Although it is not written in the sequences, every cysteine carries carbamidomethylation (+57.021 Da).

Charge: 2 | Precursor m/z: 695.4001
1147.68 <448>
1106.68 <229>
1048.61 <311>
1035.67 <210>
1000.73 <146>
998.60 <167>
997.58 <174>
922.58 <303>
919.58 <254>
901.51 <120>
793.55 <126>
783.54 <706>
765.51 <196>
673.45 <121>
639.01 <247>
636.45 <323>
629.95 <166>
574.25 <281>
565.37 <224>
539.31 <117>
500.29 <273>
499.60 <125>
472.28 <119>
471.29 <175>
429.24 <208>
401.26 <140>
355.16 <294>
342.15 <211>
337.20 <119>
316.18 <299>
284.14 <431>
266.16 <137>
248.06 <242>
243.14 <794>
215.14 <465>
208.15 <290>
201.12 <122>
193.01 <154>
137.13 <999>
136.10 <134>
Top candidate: IEVEK(+8)PFAIAK(+8)E
Certainty: 0.99
Calculated mass: 1388.7886 Da | Precursor error: -2.1 ppm | Matched intensity: 58% | Bonds covered: 9 of 11 | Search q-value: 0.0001 | Source protein: Peptidyl-prolyl cis-trans isomerase B (PPIB, P23284) | Residues: 205-216 | Protein's organism: Homo sapiens | Measured neutral mass: 1388.786 Da | Order taken from the database: P6-F7, K11-E12
Explained peaks:
a2 215.14
b2 243.14
y2-H2O 266.16
y2 284.14
y3-H2O 337.20
b3 342.15
y3 355.16
b4 471.29
y5 539.31
y10-H2O^2 565.37
y11-H2O^2 629.95
y11^2 639.01
y7-H2O 765.51
y7 783.54
y8-H2O 901.51
y8 919.58
b8 922.58
b9 1035.67
y9 1048.61
b10 1106.68
y10 1147.68

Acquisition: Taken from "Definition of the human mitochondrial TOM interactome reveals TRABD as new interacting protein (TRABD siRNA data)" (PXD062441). The biological material was derived from Homo sapiens. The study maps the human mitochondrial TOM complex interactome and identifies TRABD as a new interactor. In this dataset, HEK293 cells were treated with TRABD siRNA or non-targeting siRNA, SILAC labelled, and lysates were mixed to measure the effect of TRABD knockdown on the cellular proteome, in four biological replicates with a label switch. The sample: strain: HEK293 Flp-In T-REx; material: whole cell lysate; medium: SILAC DMEM high glucose with 10% dialyzed FBS; time: 72 h after siRNA transfection; silac mix: TRABD siRNA versus non-targeting siRNA. Protease used: trypsin. Spectra were recorded on Orbitrap Ascend using HCD fragmentation. The fragment scans are low resolution (about ±0.5 m/z).